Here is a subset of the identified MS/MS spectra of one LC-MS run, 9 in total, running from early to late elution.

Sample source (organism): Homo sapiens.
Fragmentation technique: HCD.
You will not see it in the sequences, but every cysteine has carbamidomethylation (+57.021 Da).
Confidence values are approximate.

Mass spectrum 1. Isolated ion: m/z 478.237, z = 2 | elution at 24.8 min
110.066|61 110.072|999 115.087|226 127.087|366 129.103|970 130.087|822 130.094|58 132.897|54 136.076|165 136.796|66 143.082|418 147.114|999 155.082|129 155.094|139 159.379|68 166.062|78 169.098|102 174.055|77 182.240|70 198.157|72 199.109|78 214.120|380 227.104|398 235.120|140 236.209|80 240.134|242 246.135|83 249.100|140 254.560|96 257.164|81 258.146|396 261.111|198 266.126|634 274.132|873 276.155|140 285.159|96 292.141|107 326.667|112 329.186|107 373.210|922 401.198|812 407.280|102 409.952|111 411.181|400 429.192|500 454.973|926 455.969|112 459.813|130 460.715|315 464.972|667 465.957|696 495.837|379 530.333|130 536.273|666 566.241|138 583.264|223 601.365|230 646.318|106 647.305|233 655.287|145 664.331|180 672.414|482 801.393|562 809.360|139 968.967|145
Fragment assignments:
imm. H: 110.072
a(2): 127.087
y(1)-H2O: 129.103
y(1)-NH3: 130.087
imm. Y: 136.076
y(1): 147.114
b(2): 155.082
int(PE-CO): 199.109
int(PE): 227.104
int(PH): 235.120
y(2)-H2O: 258.146
int(HQ): 266.126
b(3)-H2O: 274.132
y(2): 276.155
b(3): 292.141
y(3): 373.210
y(6) 2+: 401.198
int(HQY): 429.192
y(4): 536.273
b(5)-NH3: 566.241
b(5): 583.264
y(5)-H2O: 646.318
y(5)-NH3: 647.305
y(5): 664.331
y(6): 801.393
b(7): 809.360
Proposed peptide: GPHQYPEK [0.99]
Explained intensity: 59%
Source protein: dTDP-D-glucose 4,6-dehydratase (TGDS, O95455)
Protein positions: 198-205
Protein's organism: Homo sapiens

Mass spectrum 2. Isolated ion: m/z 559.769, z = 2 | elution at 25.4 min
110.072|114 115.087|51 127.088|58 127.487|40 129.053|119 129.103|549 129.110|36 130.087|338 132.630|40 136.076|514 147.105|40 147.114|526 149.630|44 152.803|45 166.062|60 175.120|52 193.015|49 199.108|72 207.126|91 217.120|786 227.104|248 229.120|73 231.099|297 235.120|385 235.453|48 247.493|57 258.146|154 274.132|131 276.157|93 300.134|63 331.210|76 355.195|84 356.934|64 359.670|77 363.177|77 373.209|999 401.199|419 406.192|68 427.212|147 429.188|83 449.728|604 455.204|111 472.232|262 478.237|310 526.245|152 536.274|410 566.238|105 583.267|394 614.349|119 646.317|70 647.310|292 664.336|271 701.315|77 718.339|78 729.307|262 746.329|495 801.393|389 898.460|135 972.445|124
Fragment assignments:
imm. H: 110.072
y(1)-H2O: 129.103
y(1)-NH3: 130.087
imm. Y: 136.076
y(1): 147.114
int(PE-CO): 199.108
int(PH-CO): 207.126
int(PE): 227.104
int(PH): 235.120
y(2)-H2O: 258.146
y(2): 276.157
b(3)-H2O: 300.134
y(3)-H2O: 355.195
int(PHQ): 363.177
y(3): 373.209
y(6) 2+: 401.199
a(4): 427.212
int(HQY): 429.188
y(7) 2+: 449.728
b(4): 455.204
y(8) 2+: 478.237
int(PHQY): 526.245
y(4): 536.274
b(5)-NH3: 566.238
b(5): 583.267
y(5)-H2O: 646.317
y(5)-NH3: 647.310
y(5): 664.336
a(6): 718.339
b(6)-NH3: 729.307
b(6): 746.329
y(6): 801.393
Proposed peptide: YGPHQYPEK [0.99]
Explained intensity: 75%
Source protein: dTDP-D-glucose 4,6-dehydratase (TGDS, O95455)
Protein positions: 197-205
Protein's organism: Homo sapiens

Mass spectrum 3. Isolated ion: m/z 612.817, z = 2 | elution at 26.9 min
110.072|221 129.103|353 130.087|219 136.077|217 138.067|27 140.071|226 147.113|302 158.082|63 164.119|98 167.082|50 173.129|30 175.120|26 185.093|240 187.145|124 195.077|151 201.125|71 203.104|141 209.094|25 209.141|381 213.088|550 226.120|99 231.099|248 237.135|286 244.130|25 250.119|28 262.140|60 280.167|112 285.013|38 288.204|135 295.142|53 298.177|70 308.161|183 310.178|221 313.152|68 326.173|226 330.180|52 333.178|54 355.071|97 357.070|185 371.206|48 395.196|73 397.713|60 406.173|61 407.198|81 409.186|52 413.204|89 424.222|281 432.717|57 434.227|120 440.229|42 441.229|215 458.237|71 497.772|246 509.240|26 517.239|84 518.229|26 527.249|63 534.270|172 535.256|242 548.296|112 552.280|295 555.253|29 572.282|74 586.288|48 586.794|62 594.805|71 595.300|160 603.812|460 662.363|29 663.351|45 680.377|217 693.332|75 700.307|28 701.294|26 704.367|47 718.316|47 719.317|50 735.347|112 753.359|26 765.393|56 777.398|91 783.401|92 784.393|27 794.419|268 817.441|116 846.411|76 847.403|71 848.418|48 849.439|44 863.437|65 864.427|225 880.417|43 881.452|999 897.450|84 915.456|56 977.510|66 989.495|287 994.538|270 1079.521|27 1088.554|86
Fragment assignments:
y(1)-H2O: 129.103
y(1)-NH3: 130.087
imm. Y: 136.077
y(1): 147.113
int(IS-CO): 173.129
int(IS): 201.125
a(2): 203.104
b(2)-H2O: 213.088
b(2): 231.099
y(2): 310.178
b(3)-H2O: 326.173
int(SNK): 330.180
int(NKQ): 371.206
y(6) 2+: 397.713
int(QNY): 406.173
y(3)-NH3: 407.198
b(4)-H2O: 413.204
y(3): 424.222
y(7)-NH3 2+: 432.717
y(7) 2+: 441.229
b(8) 2+: 458.237
y(8) 2+: 497.772
b(5)-H2O: 527.249
y(4)-H2O: 534.270
y(4)-NH3: 535.256
y(9) 2+: 548.296
y(4): 552.280
parent-H2O 2+: 603.812
y(5)-NH3: 663.351
y(5): 680.377
y(6)-NH3: 777.398
b(7)-H2O: 783.401
b(7)-NH3: 784.393
y(6): 794.419
y(7)-H2O: 863.437
y(7)-NH3: 864.427
y(7): 881.452
b(8)-H2O: 897.450
b(8): 915.456
y(8)-NH3: 977.510
y(8): 994.538
Proposed peptide: ETISNKQNYK [0.99]
Explained intensity: 59%
Source protein: dTDP-D-glucose 4,6-dehydratase (TGDS, O95455)
Protein positions: 62-71
Protein's organism: Homo sapiens

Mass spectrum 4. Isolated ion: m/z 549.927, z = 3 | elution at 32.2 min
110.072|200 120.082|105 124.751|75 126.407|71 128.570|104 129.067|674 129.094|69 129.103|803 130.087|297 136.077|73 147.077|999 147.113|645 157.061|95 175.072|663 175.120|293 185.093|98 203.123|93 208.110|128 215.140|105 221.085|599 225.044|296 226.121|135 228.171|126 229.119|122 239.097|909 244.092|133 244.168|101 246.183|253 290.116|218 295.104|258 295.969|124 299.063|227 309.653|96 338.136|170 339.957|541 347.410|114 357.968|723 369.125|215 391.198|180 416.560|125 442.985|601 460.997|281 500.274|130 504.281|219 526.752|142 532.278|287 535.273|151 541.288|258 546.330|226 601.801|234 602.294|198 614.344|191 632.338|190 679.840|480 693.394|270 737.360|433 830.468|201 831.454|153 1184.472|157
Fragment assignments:
imm. H: 110.072
imm. F: 120.082
y(1)-H2O: 129.103
y(1)-NH3: 130.087
a(2): 147.077
y(1): 147.113
b(2)-H2O: 157.061
b(2): 175.072
y(2)-H2O: 228.171
y(2): 246.183
y(9)-H2O 2+: 535.273
y(5): 546.330
y(10) 2+: 601.801
y(12) 2+: 679.840
y(6): 693.394
y(13) 2+: 737.360
y(7): 830.468
Proposed peptide: SSN[+0.9840]GVDQEHFSNVVK [0.98]
Explained intensity: 38%
Source protein: Tropomodulin-3 (TMOD3, Q9NYL9)
Protein positions: 155-169
Protein's organism: Homo sapiens

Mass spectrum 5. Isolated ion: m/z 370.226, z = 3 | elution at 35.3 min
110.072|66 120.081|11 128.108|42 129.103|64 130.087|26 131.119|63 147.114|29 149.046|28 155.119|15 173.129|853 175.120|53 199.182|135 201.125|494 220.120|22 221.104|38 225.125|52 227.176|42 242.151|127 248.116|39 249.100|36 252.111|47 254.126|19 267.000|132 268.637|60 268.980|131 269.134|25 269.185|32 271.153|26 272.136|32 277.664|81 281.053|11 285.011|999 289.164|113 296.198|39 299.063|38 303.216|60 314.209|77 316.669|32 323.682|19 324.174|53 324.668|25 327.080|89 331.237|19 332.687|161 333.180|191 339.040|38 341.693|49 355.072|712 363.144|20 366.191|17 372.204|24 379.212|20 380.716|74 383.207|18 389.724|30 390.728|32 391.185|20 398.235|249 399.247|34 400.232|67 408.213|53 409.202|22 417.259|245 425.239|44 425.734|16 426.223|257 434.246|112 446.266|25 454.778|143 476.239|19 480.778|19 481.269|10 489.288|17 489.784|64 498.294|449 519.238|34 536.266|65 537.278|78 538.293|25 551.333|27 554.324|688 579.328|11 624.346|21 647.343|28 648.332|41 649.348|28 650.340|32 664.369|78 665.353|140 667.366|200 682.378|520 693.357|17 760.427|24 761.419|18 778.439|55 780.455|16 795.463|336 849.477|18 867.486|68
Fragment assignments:
imm. H: 110.072
y(1)-H2O: 129.103
y(1)-NH3: 130.087
y(1): 147.114
a(2): 173.129
int(LL-CO): 199.182
b(2): 201.125
int(LL): 227.176
int(LQ): 242.151
int(HN): 252.111
int(NR): 271.153
y(4) 2+: 277.664
b(3)-H2O: 296.198
y(2): 303.216
b(3): 314.209
y(5)-NH3 2+: 333.180
y(5) 2+: 341.693
int(LQH): 379.212
y(6)-NH3 2+: 389.724
y(6) 2+: 398.235
y(3)-H2O: 399.247
y(3)-NH3: 400.232
int(HNR): 408.213
y(3): 417.259
y(7)-NH3 2+: 446.266
y(7) 2+: 454.778
y(8)-H2O 2+: 489.288
y(8)-NH3 2+: 489.784
y(8) 2+: 498.294
y(4): 554.324
y(5)-NH3: 665.353
y(5): 682.378
y(6)-NH3: 778.439
y(6): 795.463
Proposed peptide: ISLLQHNRK [0.99]
Explained intensity: 54%
Source protein: dTDP-D-glucose 4,6-dehydratase (TGDS, O95455)
Protein positions: 211-219
Protein's organism: Homo sapiens

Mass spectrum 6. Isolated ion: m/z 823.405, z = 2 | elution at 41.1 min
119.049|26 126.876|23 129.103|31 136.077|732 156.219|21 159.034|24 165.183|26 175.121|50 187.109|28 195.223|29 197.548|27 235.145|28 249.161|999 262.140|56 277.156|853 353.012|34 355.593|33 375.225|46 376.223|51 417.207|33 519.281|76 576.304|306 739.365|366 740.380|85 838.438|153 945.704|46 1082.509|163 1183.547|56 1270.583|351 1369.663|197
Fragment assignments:
y(1)-H2O: 129.103
imm. Y: 136.077
int(VS): 187.109
a(2): 249.161
y(2): 262.140
b(2): 277.156
y(3): 375.225
b(3): 376.223
y(5): 519.281
y(6): 576.304
y(7): 739.365
y(8): 838.438
y(10): 1082.509
y(11): 1183.547
y(12): 1270.583
y(13): 1369.663
Proposed peptide: IYVSTDEVYGGSLDK [0.99]
Explained intensity: 90%
Source protein: dTDP-D-glucose 4,6-dehydratase (TGDS, O95455)
Protein positions: 138-152
Protein's organism: Homo sapiens

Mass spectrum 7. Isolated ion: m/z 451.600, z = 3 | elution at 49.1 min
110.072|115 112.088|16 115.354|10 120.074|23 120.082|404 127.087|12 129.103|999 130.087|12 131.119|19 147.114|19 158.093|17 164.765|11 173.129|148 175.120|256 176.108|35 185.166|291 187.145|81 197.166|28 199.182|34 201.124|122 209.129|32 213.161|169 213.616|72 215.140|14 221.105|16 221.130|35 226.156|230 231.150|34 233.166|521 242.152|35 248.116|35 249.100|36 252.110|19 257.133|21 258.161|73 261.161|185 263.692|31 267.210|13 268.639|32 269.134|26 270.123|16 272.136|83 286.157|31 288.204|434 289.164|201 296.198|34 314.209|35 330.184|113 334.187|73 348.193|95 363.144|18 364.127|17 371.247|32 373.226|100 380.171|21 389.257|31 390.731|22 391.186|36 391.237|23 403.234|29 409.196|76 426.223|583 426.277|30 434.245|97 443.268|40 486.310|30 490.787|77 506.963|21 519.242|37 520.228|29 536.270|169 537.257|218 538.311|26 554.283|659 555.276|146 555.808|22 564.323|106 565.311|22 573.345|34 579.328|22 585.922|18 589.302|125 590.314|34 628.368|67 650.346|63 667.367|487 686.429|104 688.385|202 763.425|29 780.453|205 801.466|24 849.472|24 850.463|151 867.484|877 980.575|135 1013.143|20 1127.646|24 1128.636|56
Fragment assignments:
imm. H: 110.072
imm. R-NH3: 112.088
imm. F: 120.082
y(1)-NH3: 158.093
int(IS-CO): 173.129
y(1): 175.120
int(IS): 201.124
b(2)-NH3: 209.129
y(3) 2+: 213.616
b(2): 226.156
int(FI-CO): 233.166
int(LQ): 242.152
int(HN): 252.110
int(FI): 261.161
y(4)-NH3 2+: 269.134
y(2)-NH3: 272.136
y(2): 289.164
int(ISL-H2O): 296.198
int(ISL): 314.209
int(FIS-H2O): 330.184
y(5) 2+: 334.187
int(FIS): 348.193
b(3): 373.226
int(QHN): 380.171
int(KFI): 389.257
y(6) 2+: 390.731
y(3)-NH3: 409.196
y(3): 426.223
y(7) 2+: 434.245
b(4): 486.310
y(8) 2+: 490.787
y(4)-H2O: 536.270
y(4)-NH3: 537.257
y(4): 554.283
y(9)-NH3 2+: 555.808
y(9) 2+: 564.323
b(5): 573.345
y(10) 2+: 628.368
y(5)-NH3: 650.346
y(5): 667.367
b(6): 686.429
y(6)-NH3: 763.425
y(6): 780.453
y(7)-H2O: 849.472
y(7)-NH3: 850.463
y(7): 867.484
y(8): 980.575
y(9): 1127.646
Proposed peptide: PKFISLLQHNR [0.99]
Explained intensity: 67%
Source protein: dTDP-D-glucose 4,6-dehydratase (TGDS, O95455)
Protein positions: 208-218
Protein's organism: Homo sapiens

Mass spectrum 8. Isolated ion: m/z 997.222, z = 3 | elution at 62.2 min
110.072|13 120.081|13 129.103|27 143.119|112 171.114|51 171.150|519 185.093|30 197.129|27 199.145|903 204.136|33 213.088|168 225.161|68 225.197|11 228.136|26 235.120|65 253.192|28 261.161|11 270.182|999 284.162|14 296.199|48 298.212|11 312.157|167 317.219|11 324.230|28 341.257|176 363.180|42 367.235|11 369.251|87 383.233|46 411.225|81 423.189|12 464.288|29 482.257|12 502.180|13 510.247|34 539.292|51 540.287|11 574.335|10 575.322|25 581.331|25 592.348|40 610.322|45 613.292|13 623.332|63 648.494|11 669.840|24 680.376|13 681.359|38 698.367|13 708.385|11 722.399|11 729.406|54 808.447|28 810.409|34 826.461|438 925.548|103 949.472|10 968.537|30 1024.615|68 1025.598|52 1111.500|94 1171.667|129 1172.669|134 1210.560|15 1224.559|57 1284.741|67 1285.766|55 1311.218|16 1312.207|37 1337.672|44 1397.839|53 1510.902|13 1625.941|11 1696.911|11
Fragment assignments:
imm. H: 110.072
imm. F: 120.081
y(1)-H2O: 129.103
int(VA-CO): 143.119
int(VA): 171.114
a(2): 171.150
int(PD-CO): 185.093
int(VP): 197.129
b(2): 199.145
y(2): 204.136
int(PD): 213.088
int(VQ): 228.136
int(PH): 235.120
int(IF): 261.161
b(3): 270.182
int(VVP): 296.199
int(VPD): 312.157
y(3): 317.219
a(4): 341.257
int(PHQ): 363.180
int(VAVP): 367.235
b(4): 369.251
int(VPDV): 411.225
y(4): 464.288
int(PHQF): 510.247
y(5)-NH3: 575.322
b(6): 581.331
y(5): 592.348
int(PDVVQA): 610.322
int(PHQFI): 623.332
y(6): 729.406
y(7): 826.461
y(10): 1171.667
y(10) iso1: 1172.669
y(11): 1284.741
y(24) 2+: 1311.218
y(12): 1397.839
y(14): 1625.941
Proposed peptide: VVAVPDVVQAAEDADILIFVVPHQFIGK [0.99]
Explained intensity: 81%
Source protein: Glycerol-3-phosphate dehydrogenase [NAD(+)], cytoplasmic (GPD1, P21695)
Protein positions: 73-100
Protein's organism: Homo sapiens

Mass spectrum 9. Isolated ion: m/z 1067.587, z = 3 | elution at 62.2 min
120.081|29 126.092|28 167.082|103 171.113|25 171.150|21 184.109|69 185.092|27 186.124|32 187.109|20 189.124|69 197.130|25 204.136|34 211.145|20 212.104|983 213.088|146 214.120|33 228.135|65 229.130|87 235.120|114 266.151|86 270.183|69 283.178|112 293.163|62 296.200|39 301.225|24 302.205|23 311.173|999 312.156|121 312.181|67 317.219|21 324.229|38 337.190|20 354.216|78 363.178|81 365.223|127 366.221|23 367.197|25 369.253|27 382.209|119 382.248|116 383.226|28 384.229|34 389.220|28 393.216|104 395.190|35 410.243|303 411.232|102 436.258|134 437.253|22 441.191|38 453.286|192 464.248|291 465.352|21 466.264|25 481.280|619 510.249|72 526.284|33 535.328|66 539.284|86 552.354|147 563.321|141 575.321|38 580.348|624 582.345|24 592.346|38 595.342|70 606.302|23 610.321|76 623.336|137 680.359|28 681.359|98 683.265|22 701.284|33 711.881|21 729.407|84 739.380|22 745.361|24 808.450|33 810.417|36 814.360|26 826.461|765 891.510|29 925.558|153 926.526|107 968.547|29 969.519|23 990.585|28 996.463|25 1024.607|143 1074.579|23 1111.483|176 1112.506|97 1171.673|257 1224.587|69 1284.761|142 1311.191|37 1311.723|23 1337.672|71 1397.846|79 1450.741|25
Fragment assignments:
imm. F: 120.081
int(VA): 171.113
a(2): 184.109
int(PD-CO): 185.092
y(2)-H2O: 186.124
y(2)-NH3: 187.109
int(VP): 197.130
y(2): 204.136
b(2): 212.104
int(PD): 213.088
int(NV): 214.120
int(VQ): 228.135
int(PH): 235.120
int(VVA): 270.183
a(3): 283.178
b(3)-H2O: 293.163
int(VVP): 296.200
b(3): 311.173
int(VPD): 312.156
y(3): 317.219
int(PHQ): 363.178
int(VVAV): 369.253
a(4): 382.248
int(NVVA): 384.229
int(QFI): 389.220
b(4)-NH3: 393.216
b(4): 410.243
a(5): 453.286
b(5)-NH3: 464.248
b(5): 481.280
int(PHQF): 510.249
int(HQFI): 526.284
int(PDVVQ): 539.284
a(6): 552.354
b(6)-NH3: 563.321
y(5)-NH3: 575.321
b(6): 580.348
y(5): 592.346
int(PDVVQA): 610.321
int(PHQFI): 623.336
int(PHQFIG): 680.359
y(6): 729.407
y(7): 826.461
b(9): 891.510
b(10): 990.585
y(9): 1024.607
y(10): 1171.673
y(11): 1284.761
y(24) 2+: 1311.191
y(12): 1397.846
Proposed peptide: PNVVAVPDVVQAAEDADILIFVVPHQFIGK [0.98]
Explained intensity: 74%
Source protein: Glycerol-3-phosphate dehydrogenase [NAD(+)], cytoplasmic (GPD1, P21695)
Protein positions: 71-100
Protein's organism: Homo sapiens